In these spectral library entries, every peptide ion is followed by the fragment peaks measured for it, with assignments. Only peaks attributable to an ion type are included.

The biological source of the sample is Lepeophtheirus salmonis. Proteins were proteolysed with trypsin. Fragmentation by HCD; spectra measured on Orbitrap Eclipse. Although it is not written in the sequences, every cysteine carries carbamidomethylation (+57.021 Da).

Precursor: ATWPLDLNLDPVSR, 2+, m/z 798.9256
159.092 : 813 <imm(W)>, 175.119 : 108 <y1>, 262.151 : 79 <y2>, 326.172 : 261 <internal PLD>, 341.163 : 218 <b3-H2O>, 458.275 : 771 <y4>,
573.304 : 169 <y5>, 619.844 : 463 <y11 2+>, 686.387 : 128 <y6>, 712.886 : 233 <y12 2+>, 913.514 : 247 <y8>, 1028.543 : 358 <y9>,
1141.623 : 177 <y10>, 1238.677 : 999 <y11>
Confidence in the match: 99%